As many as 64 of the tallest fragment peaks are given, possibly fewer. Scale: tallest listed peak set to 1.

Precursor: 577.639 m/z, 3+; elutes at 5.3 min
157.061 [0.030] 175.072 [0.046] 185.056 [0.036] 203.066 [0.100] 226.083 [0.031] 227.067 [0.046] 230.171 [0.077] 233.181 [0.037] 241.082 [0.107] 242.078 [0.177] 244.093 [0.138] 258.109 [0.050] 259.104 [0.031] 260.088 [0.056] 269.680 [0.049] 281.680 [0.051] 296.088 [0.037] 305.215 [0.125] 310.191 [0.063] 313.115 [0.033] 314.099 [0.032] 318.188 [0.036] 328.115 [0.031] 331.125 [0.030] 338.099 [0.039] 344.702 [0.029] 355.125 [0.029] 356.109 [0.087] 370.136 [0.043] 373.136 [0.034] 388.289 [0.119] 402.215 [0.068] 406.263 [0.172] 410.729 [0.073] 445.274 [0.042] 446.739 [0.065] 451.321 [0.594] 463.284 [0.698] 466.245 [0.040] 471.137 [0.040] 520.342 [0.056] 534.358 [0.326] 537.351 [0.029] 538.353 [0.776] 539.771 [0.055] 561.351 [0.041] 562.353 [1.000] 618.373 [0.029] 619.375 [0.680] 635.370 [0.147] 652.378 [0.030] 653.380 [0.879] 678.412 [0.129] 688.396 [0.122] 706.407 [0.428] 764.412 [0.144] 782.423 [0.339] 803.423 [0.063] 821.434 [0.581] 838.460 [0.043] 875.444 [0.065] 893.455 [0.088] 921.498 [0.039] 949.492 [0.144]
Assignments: 451.321 is y1; 538.353 is y2; 269.680 is y2²⁺; 653.380 is y3; 782.423 is y4; 406.263 is b1; 463.284 is b2; 562.353 is b3; 619.375 is b4; 706.407 is b5; 821.434 is b6; 949.492 is b7; 520.342 is y2-H2O; 635.370 is y3-H2O; 318.188 is y3-H2O²⁺; 764.412 is y4-H2O; 893.455 is y5-NH3; 446.739 is y5-H2O²⁺; 445.274 is b2-H2O; 688.396 is b5-H2O; 803.423 is b6-H2O; 534.358 is a3; 678.412 is a5; 921.498 is a7; 175.072 is internal-SD-CO; 185.056 is internal-SD-H2O; 203.066 is internal-SD; 242.078 is internal-GSD-H2O; 244.093 is internal-DQ; 258.109 is internal-QE; 260.088 is internal-GSD; 313.115 is internal-SDQ-H2O; 331.125 is internal-SDQ; 355.125 is internal-DQE-H2O; 373.136 is internal-DQE; 305.215 is whole tag
Candidate: [TMTpro]-TGVGSDQEDSK[TMTpro], high, 99%
PTMs: a TMTpro tag on the N-terminus and a TMTpro tag on K11
Chemical formula: C59[13C]14H121N15[15N]4O28
Explained intensity: 86%
Cleavages seen: 10 of 10
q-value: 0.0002
Observed mass: 1729.895 Da
Residues the ladder does not order: none

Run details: The biological source of the sample is Mus musculus. Reduction, alkylation, SP3 cleanup, trypsin/Lys-C digestion, TMTpro-16plex labelling, pooling, basic pH reverse-phase fractionation (24 fractions, 12 analysed), stage-tip desalting, LC-MS/MS on Orbitrap Eclipse. The sample: multiplex: pooled TMTpro-16plex channels of mixed experimental conditions. Protein cleavage by trypsin. Mass spectrometer: Orbitrap Eclipse. Fragmentation method: HCD.